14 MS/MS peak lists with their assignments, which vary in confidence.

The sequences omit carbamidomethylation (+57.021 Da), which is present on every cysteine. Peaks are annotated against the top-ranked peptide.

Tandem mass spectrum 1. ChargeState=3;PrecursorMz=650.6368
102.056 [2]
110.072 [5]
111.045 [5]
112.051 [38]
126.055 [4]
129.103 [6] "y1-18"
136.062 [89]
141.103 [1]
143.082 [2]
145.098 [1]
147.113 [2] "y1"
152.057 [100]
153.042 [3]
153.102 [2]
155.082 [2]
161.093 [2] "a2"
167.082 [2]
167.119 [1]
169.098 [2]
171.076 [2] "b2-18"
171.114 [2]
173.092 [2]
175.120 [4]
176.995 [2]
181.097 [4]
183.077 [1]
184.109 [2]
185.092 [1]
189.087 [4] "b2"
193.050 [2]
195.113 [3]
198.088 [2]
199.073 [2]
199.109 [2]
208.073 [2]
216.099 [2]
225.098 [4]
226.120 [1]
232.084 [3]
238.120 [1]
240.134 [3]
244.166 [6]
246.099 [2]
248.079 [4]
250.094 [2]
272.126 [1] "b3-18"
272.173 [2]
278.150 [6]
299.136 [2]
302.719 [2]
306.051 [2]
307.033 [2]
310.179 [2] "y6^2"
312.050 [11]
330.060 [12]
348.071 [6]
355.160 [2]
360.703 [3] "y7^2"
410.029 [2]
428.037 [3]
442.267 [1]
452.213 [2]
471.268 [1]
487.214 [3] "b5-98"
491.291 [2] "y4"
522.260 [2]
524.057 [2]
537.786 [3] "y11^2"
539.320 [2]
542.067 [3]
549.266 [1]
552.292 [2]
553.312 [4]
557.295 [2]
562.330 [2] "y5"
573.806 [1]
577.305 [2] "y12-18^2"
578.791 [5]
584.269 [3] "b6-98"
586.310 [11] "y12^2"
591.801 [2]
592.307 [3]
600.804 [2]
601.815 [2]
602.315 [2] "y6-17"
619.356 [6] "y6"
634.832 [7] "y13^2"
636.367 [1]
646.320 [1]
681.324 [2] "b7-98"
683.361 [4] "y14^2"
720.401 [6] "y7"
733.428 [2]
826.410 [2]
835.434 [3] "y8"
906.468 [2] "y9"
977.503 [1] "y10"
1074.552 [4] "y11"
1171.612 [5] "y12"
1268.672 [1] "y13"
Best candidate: TSTNT(ph)PPPPAADTGASTRK
Match probability: 75%
Other candidates: TST(ph)NTPPPPAADTGASTRK (confidence 15%); TS(ph)TNTPPPPAADTGASTRK (confidence 5%)
The doubt is over which residue is modified.

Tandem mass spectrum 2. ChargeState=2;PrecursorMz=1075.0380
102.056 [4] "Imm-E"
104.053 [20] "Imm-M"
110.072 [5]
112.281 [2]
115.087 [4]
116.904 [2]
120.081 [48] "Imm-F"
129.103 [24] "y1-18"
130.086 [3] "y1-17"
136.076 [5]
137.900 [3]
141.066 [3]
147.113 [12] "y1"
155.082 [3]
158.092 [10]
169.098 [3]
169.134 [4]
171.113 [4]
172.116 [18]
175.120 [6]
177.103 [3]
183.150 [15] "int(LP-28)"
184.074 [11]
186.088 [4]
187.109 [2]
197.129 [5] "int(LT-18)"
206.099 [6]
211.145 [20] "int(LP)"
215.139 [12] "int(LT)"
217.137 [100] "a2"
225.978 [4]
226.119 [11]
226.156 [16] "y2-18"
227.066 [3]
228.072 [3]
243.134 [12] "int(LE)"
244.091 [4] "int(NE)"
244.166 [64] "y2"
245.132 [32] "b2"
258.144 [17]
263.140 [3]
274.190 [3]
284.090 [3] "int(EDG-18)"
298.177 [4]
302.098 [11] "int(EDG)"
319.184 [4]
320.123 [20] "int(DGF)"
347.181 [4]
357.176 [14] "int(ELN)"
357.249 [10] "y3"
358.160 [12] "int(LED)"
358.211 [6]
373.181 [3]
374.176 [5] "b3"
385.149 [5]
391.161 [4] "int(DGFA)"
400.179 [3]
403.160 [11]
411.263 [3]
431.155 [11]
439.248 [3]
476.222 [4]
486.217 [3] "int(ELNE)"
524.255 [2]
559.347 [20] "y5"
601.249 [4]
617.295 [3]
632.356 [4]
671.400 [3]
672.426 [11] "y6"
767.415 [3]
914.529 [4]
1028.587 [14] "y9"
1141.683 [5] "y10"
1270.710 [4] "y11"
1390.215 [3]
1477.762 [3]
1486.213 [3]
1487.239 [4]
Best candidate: MLEDGFADELNEILTTLPK
Match probability: 99%
Mods: none; Stretches of unproven order: M1-L2, D4-D8, N11-I13

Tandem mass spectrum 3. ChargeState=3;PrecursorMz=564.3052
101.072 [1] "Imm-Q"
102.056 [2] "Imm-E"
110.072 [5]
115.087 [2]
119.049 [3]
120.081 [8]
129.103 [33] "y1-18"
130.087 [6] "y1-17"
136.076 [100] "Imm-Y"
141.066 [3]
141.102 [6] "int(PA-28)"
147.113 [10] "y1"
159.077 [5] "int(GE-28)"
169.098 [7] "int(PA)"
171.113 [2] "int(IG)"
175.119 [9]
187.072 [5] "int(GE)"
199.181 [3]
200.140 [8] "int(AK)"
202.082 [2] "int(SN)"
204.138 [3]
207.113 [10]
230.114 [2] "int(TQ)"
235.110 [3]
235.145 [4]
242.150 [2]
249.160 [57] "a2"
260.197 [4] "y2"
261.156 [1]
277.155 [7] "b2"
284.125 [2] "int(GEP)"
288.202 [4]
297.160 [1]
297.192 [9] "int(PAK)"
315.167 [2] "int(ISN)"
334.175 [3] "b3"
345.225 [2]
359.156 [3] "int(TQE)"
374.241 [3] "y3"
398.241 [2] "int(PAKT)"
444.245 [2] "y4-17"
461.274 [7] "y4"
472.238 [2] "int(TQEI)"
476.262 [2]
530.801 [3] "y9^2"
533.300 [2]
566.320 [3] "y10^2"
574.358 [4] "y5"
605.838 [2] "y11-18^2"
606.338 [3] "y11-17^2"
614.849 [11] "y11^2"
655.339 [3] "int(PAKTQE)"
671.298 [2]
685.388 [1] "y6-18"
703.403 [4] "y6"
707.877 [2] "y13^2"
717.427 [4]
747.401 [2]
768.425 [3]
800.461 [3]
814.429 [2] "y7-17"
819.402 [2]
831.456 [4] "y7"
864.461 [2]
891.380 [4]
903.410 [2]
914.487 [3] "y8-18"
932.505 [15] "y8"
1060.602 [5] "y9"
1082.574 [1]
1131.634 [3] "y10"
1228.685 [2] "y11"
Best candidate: YIGEPAKTQEISNLK
Match probability: 99%
Mods: none; Stretches of unproven order: Y1-I2

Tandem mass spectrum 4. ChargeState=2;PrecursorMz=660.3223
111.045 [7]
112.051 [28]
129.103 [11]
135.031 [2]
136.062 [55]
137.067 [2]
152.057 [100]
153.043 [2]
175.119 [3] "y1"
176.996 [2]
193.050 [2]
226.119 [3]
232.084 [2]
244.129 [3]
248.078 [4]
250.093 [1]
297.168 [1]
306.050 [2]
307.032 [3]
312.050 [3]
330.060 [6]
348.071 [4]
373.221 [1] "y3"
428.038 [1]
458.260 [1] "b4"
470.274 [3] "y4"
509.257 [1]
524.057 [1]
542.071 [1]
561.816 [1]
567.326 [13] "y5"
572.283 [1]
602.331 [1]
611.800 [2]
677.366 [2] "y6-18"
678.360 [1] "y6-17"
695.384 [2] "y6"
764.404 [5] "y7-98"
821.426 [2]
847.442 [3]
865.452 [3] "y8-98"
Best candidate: LDKTS(ph)QPPPTR
Match probability: 90%
Mods: phosphorylation on S5; Stretches of unproven order: L1-T4, P9-T10

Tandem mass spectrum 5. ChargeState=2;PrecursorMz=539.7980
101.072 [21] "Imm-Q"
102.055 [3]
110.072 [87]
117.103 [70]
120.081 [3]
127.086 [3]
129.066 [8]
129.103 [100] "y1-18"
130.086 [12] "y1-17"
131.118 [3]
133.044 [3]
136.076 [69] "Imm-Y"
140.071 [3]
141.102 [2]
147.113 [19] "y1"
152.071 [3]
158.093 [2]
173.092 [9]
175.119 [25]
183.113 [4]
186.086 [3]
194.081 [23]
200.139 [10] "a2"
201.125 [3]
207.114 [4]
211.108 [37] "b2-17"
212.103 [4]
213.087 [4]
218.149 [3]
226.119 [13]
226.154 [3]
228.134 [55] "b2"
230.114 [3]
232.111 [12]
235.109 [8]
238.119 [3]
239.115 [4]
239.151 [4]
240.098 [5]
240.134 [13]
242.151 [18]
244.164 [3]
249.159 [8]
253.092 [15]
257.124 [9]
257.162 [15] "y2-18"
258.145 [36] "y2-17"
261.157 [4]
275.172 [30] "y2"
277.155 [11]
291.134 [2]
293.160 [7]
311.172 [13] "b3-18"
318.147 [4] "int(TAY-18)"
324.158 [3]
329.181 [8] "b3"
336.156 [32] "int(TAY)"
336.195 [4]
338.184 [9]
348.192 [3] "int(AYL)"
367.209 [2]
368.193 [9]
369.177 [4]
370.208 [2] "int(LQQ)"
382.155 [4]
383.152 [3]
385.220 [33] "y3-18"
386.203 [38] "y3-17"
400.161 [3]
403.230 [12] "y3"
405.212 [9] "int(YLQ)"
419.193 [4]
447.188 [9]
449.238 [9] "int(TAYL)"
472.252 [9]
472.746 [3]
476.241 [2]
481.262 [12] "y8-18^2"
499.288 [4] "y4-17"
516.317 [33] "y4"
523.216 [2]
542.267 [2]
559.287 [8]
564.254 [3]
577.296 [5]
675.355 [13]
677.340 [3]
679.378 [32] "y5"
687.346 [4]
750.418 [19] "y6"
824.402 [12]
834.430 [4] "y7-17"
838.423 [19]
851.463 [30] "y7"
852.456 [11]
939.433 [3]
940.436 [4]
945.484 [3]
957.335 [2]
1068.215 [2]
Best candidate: VQTAYLQQK
Match probability: 99%
Mods: none; Stretches of unproven order: V1-Q2

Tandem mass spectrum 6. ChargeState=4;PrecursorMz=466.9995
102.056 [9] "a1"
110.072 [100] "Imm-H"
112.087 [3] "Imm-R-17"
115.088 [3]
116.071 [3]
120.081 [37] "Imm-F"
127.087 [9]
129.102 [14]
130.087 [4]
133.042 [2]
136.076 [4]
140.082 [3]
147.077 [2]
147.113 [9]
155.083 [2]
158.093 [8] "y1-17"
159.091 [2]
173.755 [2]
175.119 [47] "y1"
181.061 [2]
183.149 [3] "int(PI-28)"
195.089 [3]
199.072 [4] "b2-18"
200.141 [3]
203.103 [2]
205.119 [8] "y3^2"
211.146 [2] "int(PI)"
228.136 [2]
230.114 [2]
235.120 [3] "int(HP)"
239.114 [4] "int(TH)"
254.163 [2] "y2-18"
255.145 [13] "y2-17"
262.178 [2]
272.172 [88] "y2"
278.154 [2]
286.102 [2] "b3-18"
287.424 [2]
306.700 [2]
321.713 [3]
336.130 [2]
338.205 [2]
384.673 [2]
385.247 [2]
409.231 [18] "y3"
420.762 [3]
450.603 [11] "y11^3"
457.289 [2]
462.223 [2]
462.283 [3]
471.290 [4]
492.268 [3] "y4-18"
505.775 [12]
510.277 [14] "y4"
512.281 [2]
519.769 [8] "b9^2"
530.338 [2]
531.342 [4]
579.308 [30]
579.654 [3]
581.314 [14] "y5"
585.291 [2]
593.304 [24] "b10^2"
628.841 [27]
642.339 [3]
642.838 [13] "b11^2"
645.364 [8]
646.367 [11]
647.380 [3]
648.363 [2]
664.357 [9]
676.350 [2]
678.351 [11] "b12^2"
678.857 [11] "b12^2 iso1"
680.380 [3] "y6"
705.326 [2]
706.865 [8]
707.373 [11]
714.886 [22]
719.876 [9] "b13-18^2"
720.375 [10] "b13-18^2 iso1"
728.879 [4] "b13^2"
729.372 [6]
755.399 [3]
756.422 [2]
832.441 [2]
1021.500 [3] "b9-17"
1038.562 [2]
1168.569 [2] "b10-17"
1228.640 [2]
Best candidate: (ac)-SSSPDRRPIFVATHPR
Match probability: 99%
Mods: acetylation on the N-terminus; Stretches of unproven order: S1-D5, R6-I9

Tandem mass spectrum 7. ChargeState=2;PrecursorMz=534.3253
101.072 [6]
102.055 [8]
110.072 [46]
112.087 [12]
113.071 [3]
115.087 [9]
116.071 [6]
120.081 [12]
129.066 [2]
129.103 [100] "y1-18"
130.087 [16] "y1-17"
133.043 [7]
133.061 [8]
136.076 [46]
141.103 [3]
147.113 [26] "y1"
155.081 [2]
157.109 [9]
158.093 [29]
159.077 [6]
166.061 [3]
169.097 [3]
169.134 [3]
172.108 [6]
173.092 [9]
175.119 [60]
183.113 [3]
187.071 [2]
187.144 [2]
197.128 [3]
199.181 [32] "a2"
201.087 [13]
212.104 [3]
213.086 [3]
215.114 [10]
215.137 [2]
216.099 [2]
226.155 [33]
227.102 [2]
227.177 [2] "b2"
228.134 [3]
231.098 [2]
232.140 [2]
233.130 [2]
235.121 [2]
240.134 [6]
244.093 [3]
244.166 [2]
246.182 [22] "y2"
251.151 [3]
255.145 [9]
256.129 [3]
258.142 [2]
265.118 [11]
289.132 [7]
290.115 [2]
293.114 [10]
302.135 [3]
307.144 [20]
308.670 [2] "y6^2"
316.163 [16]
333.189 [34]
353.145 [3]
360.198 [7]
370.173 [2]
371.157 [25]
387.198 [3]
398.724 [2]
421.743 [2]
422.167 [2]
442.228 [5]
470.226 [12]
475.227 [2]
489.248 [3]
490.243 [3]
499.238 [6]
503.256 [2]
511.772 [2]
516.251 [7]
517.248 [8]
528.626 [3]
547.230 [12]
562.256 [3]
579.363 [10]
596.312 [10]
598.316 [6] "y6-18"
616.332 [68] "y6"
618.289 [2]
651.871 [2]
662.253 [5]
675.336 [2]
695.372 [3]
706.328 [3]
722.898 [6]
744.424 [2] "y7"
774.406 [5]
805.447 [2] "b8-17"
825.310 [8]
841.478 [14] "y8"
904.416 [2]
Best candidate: LLPKPASDVK
Match probability: 95%
Mods: none; Stretches of unproven order: P5-D8

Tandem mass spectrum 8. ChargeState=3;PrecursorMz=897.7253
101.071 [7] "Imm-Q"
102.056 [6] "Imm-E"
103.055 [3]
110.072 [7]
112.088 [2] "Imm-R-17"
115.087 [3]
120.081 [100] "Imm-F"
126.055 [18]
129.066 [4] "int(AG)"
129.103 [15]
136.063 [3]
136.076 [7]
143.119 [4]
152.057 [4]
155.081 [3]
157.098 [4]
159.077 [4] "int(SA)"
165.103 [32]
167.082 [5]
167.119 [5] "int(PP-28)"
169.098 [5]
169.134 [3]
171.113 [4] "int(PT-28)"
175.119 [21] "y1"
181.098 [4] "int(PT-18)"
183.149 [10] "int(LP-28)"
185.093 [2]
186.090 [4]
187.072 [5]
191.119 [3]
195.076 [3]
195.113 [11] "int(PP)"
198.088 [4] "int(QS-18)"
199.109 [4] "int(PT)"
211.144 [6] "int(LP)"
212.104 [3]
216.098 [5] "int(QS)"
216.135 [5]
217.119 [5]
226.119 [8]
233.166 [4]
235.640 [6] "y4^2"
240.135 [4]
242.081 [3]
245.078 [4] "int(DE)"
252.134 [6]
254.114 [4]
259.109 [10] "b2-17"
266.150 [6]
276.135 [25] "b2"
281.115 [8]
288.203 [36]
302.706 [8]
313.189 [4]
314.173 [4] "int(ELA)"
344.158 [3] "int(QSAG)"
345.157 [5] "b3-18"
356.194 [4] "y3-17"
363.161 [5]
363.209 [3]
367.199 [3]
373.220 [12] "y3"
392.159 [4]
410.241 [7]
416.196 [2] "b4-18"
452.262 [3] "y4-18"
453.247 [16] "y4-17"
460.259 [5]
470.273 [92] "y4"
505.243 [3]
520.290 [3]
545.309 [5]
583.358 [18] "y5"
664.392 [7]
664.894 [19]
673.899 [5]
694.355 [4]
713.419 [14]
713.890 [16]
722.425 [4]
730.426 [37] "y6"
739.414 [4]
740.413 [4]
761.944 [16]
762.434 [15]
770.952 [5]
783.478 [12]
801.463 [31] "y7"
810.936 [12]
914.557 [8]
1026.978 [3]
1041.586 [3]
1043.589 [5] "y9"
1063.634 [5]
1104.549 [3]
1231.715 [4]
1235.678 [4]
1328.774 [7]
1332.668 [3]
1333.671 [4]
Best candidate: FQSAGQS(ph)KASDDDDDELAFLPPTR selected as M+1
Match probability: 90%
Mods: phosphorylation on S7; Stretches of unproven order: F1-Q2, S3-D15, E16-L17, P22-T23

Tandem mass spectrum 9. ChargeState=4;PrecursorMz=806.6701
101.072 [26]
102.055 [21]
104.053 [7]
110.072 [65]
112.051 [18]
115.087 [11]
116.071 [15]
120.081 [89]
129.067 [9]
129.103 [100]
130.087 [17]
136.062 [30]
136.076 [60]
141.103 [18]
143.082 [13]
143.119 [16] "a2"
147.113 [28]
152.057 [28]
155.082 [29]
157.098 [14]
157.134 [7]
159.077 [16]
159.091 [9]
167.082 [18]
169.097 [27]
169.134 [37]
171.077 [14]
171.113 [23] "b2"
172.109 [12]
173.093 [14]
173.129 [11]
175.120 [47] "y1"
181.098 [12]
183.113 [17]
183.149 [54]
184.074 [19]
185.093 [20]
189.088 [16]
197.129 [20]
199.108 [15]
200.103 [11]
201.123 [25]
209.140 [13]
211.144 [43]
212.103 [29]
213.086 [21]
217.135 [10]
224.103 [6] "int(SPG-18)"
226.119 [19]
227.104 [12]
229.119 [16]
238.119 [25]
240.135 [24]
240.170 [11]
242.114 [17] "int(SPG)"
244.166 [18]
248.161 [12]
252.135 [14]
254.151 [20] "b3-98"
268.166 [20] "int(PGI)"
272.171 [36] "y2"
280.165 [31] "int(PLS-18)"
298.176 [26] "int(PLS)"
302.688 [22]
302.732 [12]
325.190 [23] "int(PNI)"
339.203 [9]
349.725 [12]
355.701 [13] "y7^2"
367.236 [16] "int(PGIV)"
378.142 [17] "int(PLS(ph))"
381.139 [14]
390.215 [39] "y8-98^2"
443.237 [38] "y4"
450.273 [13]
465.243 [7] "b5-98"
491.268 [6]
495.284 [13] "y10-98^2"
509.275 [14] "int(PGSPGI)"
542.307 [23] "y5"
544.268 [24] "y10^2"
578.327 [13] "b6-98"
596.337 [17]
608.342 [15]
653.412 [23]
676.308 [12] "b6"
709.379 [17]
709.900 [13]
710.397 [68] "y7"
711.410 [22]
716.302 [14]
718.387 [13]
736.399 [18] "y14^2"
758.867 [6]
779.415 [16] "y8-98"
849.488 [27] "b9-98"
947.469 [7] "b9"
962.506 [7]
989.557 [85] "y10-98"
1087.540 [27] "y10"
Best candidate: VAT(ph)PNISALPLSPGSPGIVTAIPLS(ph)PAVGNPR
Match probability: 85%
Mods: phosphorylation on T3 and phosphorylation on S25; Stretches of unproven order: V1-A2, T3-I6, S7-L9, P10-I18, V19-I22, P23-S25, P26-A27, G29-N30

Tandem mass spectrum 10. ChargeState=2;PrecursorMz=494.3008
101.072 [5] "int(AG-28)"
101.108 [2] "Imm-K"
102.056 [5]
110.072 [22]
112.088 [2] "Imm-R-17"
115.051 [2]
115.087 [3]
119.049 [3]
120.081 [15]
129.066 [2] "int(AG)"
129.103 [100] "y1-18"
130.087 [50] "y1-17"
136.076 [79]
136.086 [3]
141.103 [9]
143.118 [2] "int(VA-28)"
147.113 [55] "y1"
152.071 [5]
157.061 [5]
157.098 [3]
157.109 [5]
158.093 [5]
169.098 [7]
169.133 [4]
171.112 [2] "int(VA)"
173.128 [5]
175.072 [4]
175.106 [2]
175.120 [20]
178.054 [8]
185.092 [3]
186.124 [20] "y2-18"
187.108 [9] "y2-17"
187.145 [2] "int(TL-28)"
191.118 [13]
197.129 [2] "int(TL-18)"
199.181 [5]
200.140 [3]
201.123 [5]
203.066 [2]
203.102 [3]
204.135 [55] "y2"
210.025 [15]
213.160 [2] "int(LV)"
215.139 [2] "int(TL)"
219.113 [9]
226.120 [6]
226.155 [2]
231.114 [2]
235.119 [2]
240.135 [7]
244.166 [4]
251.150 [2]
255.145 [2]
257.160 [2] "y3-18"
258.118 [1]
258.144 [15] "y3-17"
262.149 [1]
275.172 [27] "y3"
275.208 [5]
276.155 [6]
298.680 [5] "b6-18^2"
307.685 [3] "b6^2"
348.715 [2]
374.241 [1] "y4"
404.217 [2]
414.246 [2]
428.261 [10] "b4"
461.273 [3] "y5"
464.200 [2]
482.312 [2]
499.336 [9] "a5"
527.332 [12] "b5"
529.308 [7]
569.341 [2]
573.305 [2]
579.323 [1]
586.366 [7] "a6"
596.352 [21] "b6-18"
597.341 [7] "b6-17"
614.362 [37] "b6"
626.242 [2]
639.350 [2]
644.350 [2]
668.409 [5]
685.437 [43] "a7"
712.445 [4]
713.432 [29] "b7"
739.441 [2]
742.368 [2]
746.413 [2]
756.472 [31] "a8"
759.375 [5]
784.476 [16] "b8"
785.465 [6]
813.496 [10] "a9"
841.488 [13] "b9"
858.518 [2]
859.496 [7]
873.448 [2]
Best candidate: RGTLVSVAGK
Match probability: 99%
Mods: none; Stretches of unproven order: R1-L4

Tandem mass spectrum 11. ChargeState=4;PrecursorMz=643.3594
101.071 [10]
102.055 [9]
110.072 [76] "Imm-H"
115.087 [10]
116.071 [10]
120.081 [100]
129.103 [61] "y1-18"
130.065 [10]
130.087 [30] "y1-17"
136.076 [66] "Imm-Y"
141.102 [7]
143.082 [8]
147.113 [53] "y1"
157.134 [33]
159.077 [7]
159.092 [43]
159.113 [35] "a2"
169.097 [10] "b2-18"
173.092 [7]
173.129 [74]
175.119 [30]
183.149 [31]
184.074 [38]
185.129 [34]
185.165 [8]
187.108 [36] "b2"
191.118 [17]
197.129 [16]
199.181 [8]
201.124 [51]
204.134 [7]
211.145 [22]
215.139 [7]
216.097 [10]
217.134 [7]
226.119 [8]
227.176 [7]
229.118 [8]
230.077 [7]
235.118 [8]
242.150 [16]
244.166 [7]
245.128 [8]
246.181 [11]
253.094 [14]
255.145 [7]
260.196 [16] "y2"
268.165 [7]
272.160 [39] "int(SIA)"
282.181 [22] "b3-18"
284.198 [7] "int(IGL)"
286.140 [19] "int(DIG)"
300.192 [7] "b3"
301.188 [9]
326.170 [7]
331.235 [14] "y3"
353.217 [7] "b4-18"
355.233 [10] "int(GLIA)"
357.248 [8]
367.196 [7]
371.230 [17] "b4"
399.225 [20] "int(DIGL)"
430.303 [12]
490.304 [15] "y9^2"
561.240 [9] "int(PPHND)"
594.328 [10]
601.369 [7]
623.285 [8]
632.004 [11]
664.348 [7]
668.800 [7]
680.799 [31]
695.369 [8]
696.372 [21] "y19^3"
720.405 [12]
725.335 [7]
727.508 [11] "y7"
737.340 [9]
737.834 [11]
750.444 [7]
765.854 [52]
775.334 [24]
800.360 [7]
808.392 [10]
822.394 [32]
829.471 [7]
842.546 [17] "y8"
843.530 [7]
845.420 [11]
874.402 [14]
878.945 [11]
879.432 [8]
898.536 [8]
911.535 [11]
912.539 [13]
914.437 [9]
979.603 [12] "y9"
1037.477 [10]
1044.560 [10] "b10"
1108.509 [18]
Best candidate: VSIAIPPHNDVDVYAHDIGLIAIK
Match probability: 90%
Mods: none; Stretches of unproven order: V1-S2, P6-D10, V11-A15, I18-I21

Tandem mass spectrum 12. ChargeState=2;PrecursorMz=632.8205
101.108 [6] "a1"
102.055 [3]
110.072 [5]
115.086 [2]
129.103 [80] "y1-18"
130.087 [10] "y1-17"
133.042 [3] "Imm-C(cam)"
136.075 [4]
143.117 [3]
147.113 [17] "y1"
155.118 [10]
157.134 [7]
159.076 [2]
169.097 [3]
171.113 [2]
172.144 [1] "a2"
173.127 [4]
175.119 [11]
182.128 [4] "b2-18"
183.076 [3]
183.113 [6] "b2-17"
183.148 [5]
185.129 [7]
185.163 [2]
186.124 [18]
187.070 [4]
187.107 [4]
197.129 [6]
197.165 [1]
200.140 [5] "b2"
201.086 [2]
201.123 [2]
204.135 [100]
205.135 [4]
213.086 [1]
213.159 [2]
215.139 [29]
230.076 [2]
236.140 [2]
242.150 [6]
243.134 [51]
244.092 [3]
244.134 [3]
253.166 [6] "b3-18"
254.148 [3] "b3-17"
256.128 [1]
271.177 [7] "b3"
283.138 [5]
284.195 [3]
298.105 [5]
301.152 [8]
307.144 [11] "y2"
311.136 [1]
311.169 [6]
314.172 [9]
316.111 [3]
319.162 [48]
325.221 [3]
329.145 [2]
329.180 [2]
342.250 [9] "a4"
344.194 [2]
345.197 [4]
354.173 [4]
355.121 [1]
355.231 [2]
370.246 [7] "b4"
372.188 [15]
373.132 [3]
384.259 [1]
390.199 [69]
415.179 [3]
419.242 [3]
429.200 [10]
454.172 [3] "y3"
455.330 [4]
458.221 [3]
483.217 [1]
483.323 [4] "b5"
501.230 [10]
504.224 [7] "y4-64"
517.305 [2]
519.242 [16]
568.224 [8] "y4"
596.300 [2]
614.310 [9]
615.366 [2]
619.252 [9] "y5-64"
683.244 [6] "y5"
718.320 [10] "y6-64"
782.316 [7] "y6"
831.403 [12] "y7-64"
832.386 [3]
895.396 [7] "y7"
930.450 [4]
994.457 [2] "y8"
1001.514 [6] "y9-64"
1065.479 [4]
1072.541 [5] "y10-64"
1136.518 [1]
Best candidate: KAAVIVDNM(ox)CK
Match probability: 90%
Mods: oxidation on M9; Stretches of unproven order: K1-A2

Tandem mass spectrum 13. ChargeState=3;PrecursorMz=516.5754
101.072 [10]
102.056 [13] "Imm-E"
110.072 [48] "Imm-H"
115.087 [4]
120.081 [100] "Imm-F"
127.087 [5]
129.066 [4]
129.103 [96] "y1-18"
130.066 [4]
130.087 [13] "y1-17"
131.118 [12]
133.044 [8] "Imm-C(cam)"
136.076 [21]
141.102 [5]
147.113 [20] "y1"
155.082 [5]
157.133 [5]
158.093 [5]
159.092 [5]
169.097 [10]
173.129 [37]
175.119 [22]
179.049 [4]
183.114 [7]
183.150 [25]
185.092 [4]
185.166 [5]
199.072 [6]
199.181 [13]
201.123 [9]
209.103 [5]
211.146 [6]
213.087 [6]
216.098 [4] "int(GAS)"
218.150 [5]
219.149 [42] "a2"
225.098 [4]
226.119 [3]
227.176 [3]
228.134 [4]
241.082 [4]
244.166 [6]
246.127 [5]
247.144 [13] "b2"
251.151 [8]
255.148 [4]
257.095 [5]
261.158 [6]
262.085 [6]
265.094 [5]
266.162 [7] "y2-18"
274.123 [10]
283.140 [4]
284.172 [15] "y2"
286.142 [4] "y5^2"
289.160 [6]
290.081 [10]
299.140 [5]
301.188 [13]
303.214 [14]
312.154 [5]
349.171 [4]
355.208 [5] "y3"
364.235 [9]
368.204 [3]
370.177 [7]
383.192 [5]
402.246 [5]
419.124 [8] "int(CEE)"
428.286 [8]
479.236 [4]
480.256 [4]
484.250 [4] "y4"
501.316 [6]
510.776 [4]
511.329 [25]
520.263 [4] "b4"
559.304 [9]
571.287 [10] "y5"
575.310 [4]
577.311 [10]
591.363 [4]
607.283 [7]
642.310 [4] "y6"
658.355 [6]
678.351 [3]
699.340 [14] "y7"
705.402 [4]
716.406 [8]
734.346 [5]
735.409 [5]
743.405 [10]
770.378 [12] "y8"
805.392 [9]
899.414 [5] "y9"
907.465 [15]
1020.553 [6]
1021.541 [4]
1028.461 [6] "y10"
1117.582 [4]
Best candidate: FVLCEEAGASEAHK
Match probability: 99%
Mods: only the fixed ones; Stretches of unproven order: F1-V2, L3-C4

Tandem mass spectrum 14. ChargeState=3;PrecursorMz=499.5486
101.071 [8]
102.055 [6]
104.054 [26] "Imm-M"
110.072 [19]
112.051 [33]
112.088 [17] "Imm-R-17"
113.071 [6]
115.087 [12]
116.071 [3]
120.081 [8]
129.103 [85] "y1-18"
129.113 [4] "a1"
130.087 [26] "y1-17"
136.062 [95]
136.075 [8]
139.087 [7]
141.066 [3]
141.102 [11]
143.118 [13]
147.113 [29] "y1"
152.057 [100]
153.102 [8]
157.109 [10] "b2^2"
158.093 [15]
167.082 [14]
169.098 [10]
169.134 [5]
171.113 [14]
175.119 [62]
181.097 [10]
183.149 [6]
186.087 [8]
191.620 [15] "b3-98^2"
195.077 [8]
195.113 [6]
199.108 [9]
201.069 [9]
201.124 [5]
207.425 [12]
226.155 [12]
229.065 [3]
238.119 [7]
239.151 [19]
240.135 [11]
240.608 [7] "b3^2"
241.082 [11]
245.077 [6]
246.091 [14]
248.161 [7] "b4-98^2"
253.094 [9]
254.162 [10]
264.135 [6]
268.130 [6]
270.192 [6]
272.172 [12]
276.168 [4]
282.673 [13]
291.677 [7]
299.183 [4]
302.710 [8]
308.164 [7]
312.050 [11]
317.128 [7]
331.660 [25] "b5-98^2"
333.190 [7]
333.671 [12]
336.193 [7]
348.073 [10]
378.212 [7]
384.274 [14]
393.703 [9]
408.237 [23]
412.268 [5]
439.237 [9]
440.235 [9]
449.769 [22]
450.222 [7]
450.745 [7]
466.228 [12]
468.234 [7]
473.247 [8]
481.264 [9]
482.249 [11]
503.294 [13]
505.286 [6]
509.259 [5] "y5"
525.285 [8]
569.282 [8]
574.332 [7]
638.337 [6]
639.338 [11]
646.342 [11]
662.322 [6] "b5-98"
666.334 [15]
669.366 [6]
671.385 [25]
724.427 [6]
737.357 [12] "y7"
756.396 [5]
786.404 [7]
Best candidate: RRS(ph)LS(ph)PMSTSSK
Match probability: 90%
Mods: phosphorylation on S3 and phosphorylation on S5; Stretches of unproven order: L4-S5, P6-M7, S8-S11

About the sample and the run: This sample is of Neurospora crassa origin. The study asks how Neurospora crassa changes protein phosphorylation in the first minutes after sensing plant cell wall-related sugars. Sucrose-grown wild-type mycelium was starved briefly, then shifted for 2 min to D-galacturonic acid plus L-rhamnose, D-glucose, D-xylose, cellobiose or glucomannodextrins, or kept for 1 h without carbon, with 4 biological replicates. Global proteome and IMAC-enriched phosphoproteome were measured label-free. The protease here was trypsin. Mass spectrometer: Q Exactive.